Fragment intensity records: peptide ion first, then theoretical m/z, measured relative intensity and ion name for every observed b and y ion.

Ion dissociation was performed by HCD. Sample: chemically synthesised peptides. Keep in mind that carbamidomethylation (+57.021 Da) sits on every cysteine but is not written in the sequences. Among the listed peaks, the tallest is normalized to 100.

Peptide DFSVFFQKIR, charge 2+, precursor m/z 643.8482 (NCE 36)
175.12/16 <y1>;
263.10/34 <b2>;
288.20/7 <y2>;
346.22/5 <y5²⁺>;
350.13/24 <b3>;
416.30/11 <y3>;
419.75/12 <y6²⁺>;
449.20/2 <b4>;
469.28/3 <y7²⁺>;
512.80/5 <y8²⁺>;
544.36/22 <y4>;
586.33/2 <y9²⁺>;
596.27/1 <b5>;
691.42/51 <y5>;
838.49/100 <y6>;
937.56/25 <y7>;
1024.59/44 <y8>

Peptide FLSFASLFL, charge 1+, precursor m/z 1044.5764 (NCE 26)
261.16/34 <b2>;
279.17/43 <y2>;
348.19/59 <b3>;
495.26/12 <b4>;
550.32/13 <y5>;
566.30/77 <b5>;
653.33/100 <b6>;
697.39/15 <y6>;
766.41/72 <b7>;
784.42/12 <y7>;
913.48/47 <b8>

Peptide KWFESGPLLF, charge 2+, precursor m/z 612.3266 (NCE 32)
166.09/49 <y1>;
279.17/38 <y2>;
315.18/4 <b2>;
368.18/2 <b6²⁺>;
416.70/11 <b7²⁺>;
462.25/5 <b3>;
473.25/2 <b8²⁺>;
489.31/2 <y4>;
546.33/1 <y5>;
591.29/4 <b4>;
678.32/4 <b5>;
735.35/53 <b6>;
832.40/5 <b7>;
909.47/2 <y8>;
945.48/100 <b8>;
1058.57/19 <b9>

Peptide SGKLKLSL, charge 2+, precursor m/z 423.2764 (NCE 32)
132.10/66 <y1>;
145.06/23 <b2>;
219.13/100 <y2>;
257.67/3 <b5²⁺>;
273.16/29 <b3>;
314.21/23 <b6²⁺>;
332.22/9 <y3>;
351.25/23 <y6²⁺>;
357.73/30 <b7²⁺>;
379.76/41 <y7²⁺>;
386.24/78 <b4>;
460.31/46 <y4>;
514.33/28 <b5>;
573.40/69 <y5>;
627.42/52 <b6>;
701.49/19 <y6>;
714.45/19 <b7>;
758.51/10 <y7>

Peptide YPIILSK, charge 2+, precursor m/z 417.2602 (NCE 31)
147.11/9 <y1>;
234.14/24 <y2>;
261.12/8 <b2>;
335.73/100 <y6²⁺>;
347.23/28 <y3>;
374.21/3 <b3>;
460.31/43 <y4>;
487.29/2 <b4>;
573.40/40 <y5>;
600.38/1 <b5>;
670.45/51 <y6>

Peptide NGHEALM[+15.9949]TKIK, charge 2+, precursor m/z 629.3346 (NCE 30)
147.11/35 <y1>;
260.20/25 <y2>;
309.13/41 <b3>;
438.17/22 <b4>;
489.34/4 <y4>;
509.21/7 <b5>;
543.80/100 <y9²⁺>;
556.28/26 <b10²⁺>;
572.31/28 <y10²⁺>;
622.29/5 <b6>;
749.46/8 <y6>;
769.33/13 <b7>;
820.50/32 <y7>;
870.38/6 <b8>;
949.54/49 <y8>